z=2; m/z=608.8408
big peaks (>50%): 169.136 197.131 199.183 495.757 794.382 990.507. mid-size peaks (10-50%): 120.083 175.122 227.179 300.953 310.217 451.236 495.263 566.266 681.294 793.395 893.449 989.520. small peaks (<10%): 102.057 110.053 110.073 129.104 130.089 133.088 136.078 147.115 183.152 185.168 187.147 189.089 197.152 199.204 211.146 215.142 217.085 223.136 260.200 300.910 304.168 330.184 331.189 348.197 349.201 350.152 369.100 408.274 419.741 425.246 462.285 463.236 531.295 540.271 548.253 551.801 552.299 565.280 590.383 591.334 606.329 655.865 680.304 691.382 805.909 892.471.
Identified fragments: E immonium = 102.057, F immonium = 120.083, internal PV-CO = 169.136, y1 = 175.122, internal LP-CO = 183.152, internal PV = 197.131, a2 = 199.183, internal LP = 211.146, b2 = 227.179, y2 = 304.168, internal LPV = 310.217, internal PVLD = 425.246, y3 = 451.236, y8²⁺ = 495.757, internal PVLDN(deam) = 540.271, y4-H2O = 548.253, y9²⁺ = 552.299, y4 = 566.266, y5 = 681.294, y6 = 794.382, y7 = 893.449, y8 = 990.507
Best candidate: LLPVLDN(deam)FER
ID confidence: very high, 98%
Alternative assignments: nothing close
Modifications: deamidation on N7
Bond coverage: 9 of 9
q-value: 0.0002
From protein: Protein GrpE (grpE, A0A1D2LDY7)
Position in protein: 91-100
Neutral mass: 1215.667 Da

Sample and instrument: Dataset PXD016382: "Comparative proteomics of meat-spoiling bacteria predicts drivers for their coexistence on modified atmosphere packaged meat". The sample: material: bacterial cells; medium: meat simulation medium; time: exponential growth phase. The proteins were cleaved with trypsin. The instrument in this experiment was Q Exactive HF-X; ions were fragmented by HCD.